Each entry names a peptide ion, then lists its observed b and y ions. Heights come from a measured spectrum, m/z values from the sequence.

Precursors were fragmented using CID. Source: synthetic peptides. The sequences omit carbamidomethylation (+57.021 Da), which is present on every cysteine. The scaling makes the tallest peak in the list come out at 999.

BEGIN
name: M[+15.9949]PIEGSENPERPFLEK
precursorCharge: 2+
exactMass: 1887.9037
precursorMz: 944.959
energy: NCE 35
mz & Intensity & assignment \\
276.155 & 77 & y2 \\
358.180 & 237 & b3 \\
389.239 & 74 & y3 \\
487.222 & 327 & b4 \\
536.308 & 49 & y4 \\
544.244 & 39 & b5 \\
565.304 & 9 & y9^2 \\
631.276 & 25 & b6 \\
633.361 & 977 & y5 \\
677.309 & 13 & b12^2 \\
750.843 & 91 & b13^2 \\
760.318 & 225 & b7 \\
766.373 & 329 & y13^2 \\
789.462 & 680 & y6 \\
807.385 & 115 & b14^2 \\
822.915 & 782 & y14^2 \\
871.906 & 993 & b15^2 \\
874.361 & 368 & b8 \\
918.504 & 180 & y7 \\
971.414 & 11 & b9 \\
1015.557 & 999 & y8 \\
1100.456 & 299 & b10 \\
1129.600 & 625 & y9 \\
1256.558 & 919 & b11 \\
1258.643 & 249 & y10 \\
1345.675 & 177 & y11 \\
1353.610 & 10 & b12 \\
1402.696 & 771 & y12 \\
1500.679 & 82 & b13 \\
1531.739 & 379 & y13 \\
1613.763 & 128 & b14 \\
1644.823 & 40 & y14 \\
1741.875 & 14 & y15 \\
1742.805 & 63 & b15 \\
END

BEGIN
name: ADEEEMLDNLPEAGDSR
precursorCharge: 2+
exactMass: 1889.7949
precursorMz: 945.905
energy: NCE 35
mz & Intensity & assignment \\
262.151 & 1 & y2 \\
316.114 & 2 & b3 \\
377.178 & 12 & y3 \\
434.199 & 41 & y4 \\
445.157 & 8 & b4 \\
505.237 & 57 & y5 \\
574.199 & 15 & b5 \\
634.279 & 20 & y6 \\
659.309 & 2 & y12^2 \\
705.240 & 43 & b6 \\
723.830 & 4 & y13^2 \\
731.332 & 999 & y7 \\
788.351 & 7 & y14^2 \\
818.324 & 94 & b7 \\
844.416 & 130 & y8 \\
852.873 & 9 & y15^2 \\
910.386 & 1 & y16^2 \\
933.351 & 49 & b8 \\
958.459 & 78 & y9 \\
1047.394 & 66 & b9 \\
1073.486 & 191 & y10 \\
1160.478 & 557 & b10 \\
1186.570 & 91 & y11 \\
1257.530 & 8 & b11 \\
1317.610 & 47 & y12 \\
1386.573 & 30 & b12 \\
1446.653 & 16 & y13 \\
1457.610 & 43 & b13 \\
1514.631 & 9 & b14 \\
1575.696 & 2 & y14 \\
1629.658 & 25 & b15 \\
1716.691 & 10 & b16 \\
END

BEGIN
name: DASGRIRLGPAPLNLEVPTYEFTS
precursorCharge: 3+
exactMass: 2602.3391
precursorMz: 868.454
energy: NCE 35
mz & Intensity & assignment \\
274.103 & 1 & b3 \\
331.125 & 1 & b4 \\
354.166 & 9 & y3 \\
378.709 & 4 & b7^2 \\
435.251 & 3 & b8^2 \\
483.209 & 8 & y4 \\
487.226 & 2 & b5 \\
512.288 & 2 & b10^2 \\
596.333 & 3 & b12^2 \\
600.310 & 5 & b6 \\
646.272 & 8 & y5 \\
652.875 & 20 & b13^2 \\
709.897 & 57 & b14^2 \\
747.320 & 5 & y6 \\
756.411 & 5 & b7 \\
766.439 & 51 & b15^2 \\
844.372 & 245 & y7 \\
869.495 & 1 & b8 \\
880.494 & 999 & b17^2 \\
926.517 & 4 & b9 \\
929.021 & 5 & b18^2 \\
943.441 & 52 & y8 \\
979.545 & 66 & b19^2 \\
1002.525 & 7 & y18^2 \\
1023.569 & 2 & b10 \\
1059.068 & 7 & y19^2 \\
1061.076 & 176 & b20^2 \\
1072.483 & 19 & y9 \\
1094.607 & 2 & b11 \\
1125.598 & 439 & b21^2 \\
1137.118 & 3 & y20^2 \\
1165.629 & 6 & y21^2 \\
1185.567 & 17 & y10 \\
1191.659 & 6 & b12 \\
1199.132 & 354 & b22^2 \\
1209.145 & 4 & y22^2 \\
1244.663 & 1 & y23^2 \\
1249.656 & 19 & b23^2 \\
1299.610 & 7 & y11 \\
1304.743 & 1 & b13 \\
1412.694 & 1 & y12 \\
1418.786 & 1 & b14 \\
1509.747 & 11 & y13 \\
1580.784 & 1 & y14 \\
1660.913 & 1 & b16 \\
1677.837 & 1 & y15 \\
1734.859 & 1 & y16 \\
1759.981 & 1 & b17 \\
1847.943 & 1 & y17 \\
END

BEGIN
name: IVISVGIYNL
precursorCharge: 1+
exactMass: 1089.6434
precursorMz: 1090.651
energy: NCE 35
mz & Intensity & assignment \\
326.244 & 5 & b3 \\
409.208 & 76 & y3 \\
413.276 & 22 & b4 \\
512.344 & 80 & b5 \\
522.292 & 15 & y4 \\
569.366 & 291 & b6 \\
579.314 & 191 & y5 \\
678.382 & 459 & y6 \\
682.450 & 508 & b7 \\
765.414 & 604 & y7 \\
845.513 & 442 & b8 \\
878.498 & 409 & y8 \\
959.556 & 999 & b9 \\
977.567 & 61 & y9 \\
END

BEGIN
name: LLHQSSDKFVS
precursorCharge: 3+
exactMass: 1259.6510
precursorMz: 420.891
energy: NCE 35
mz & Intensity & assignment \\
205.118 & 17 & y2 \\
227.175 & 39 & b2 \\
246.650 & 37 & b4^2 \\
290.166 & 34 & b5^2 \\
298.158 & 8 & y5^2 \\
333.682 & 59 & b6^2 \\
341.674 & 28 & y6^2 \\
352.187 & 7 & y3 \\
364.234 & 104 & b3 \\
385.190 & 8 & y7^2 \\
391.196 & 63 & b7^2 \\
449.219 & 23 & y8^2 \\
455.243 & 43 & b8^2 \\
480.282 & 42 & y4 \\
492.293 & 33 & b4 \\
517.749 & 322 & y9^2 \\
528.777 & 328 & b9^2 \\
574.291 & 380 & y10^2 \\
578.311 & 999 & b10^2 \\
595.309 & 197 & y5 \\
666.357 & 20 & b6 \\
682.341 & 71 & y6 \\
769.373 & 11 & y7 \\
781.384 & 25 & b7 \\
897.431 & 5 & y8 \\
909.479 & 22 & b8 \\
1056.547 & 27 & b9 \\
END

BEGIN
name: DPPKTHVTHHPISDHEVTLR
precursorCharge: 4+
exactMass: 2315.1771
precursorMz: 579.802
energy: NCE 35
mz & Intensity & assignment \\
175.119 & 38 & y1 \\
195.129 & 7 & y3^2 \\
213.087 & 20 & b2 \\
226.119 & 25 & b6^3 \\
252.145 & 2 & y6^3 \\
259.141 & 3 & b7^3 \\
270.145 & 1 & b5^2 \\
288.203 & 18 & y2 \\
292.824 & 11 & b8^3 \\
309.184 & 9 & y5^2 \\
310.140 & 13 & b3 \\
357.193 & 2 & y9^3 \\
377.714 & 315 & y6^2 \\
388.208 & 23 & b7^2 \\
389.251 & 169 & y3 \\
389.544 & 169 & y10^3 \\
435.227 & 169 & y7^2 \\
435.230 & 169 & y11^3 \\
438.732 & 26 & b8^2 \\
454.242 & 14 & b12^3 \\
478.743 & 91 & y8^2 \\
480.916 & 77 & y12^3 \\
483.253 & 83 & b13^3 \\
488.319 & 383 & y4 \\
507.262 & 57 & b9^2 \\
514.599 & 114 & y13^3 \\
521.595 & 44 & b14^3 \\
535.285 & 38 & y9^2 \\
539.282 & 19 & b5 \\
567.281 & 245 & b15^3 \\
583.812 & 329 & y10^2 \\
593.308 & 70 & y15^3 \\
610.296 & 201 & b16^3 \\
617.362 & 300 & y5 \\
643.318 & 215 & b17^3 \\
652.341 & 244 & y11^2 \\
669.689 & 353 & y17^3 \\
676.341 & 50 & b6 \\
680.860 & 36 & b12^2 \\
702.040 & 999 & y18^3 \\
714.696 & 33 & b19^3 \\
720.871 & 132 & y12^2 \\
724.376 & 361 & b13^2 \\
734.391 & 15 & y19^3 \\
754.421 & 88 & y6 \\
771.395 & 149 & y13^2 \\
775.410 & 28 & b7 \\
781.889 & 156 & b14^2 \\
820.929 & 52 & y14^2 \\
850.419 & 41 & b15^2 \\
869.448 & 21 & y7 \\
876.457 & 10 & b8 \\
889.458 & 24 & y15^2 \\
914.940 & 6 & b16^2 \\
956.480 & 98 & y8 \\
1013.516 & 17 & b9 \\
1052.556 & 1 & y18^2 \\
1069.564 & 14 & y9 \\
1150.575 & 5 & b10 \\
1166.616 & 27 & y10 \\
END

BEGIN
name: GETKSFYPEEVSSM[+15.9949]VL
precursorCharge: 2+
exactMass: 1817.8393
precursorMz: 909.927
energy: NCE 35
mz & Intensity & assignment \\
288.119 & 3 & b3 \\
378.206 & 15 & y3 \\
416.214 & 6 & b4 \\
465.238 & 21 & y4 \\
503.246 & 13 & b5 \\
520.240 & 22 & b9^2 \\
552.270 & 63 & y5 \\
634.296 & 4 & b11^2 \\
650.314 & 105 & b6 \\
651.338 & 86 & y6 \\
721.328 & 5 & b13^2 \\
766.371 & 12 & y13^2 \\
780.381 & 57 & y7 \\
794.845 & 200 & b14^2 \\
813.378 & 888 & b7 \\
816.895 & 48 & y14^2 \\
844.380 & 315 & b15^2 \\
881.416 & 9 & y15^2 \\
1006.476 & 999 & y9 \\
1039.473 & 64 & b9 \\
1168.516 & 101 & b10 \\
1169.539 & 230 & y10 \\
1267.584 & 271 & b11 \\
1316.608 & 11 & y11 \\
1354.616 & 52 & b12 \\
1403.640 & 34 & y12 \\
1441.648 & 21 & b13 \\
1531.735 & 2 & y13 \\
1588.684 & 13 & b14 \\
1632.783 & 1 & y14 \\
1687.752 & 1 & b15 \\
END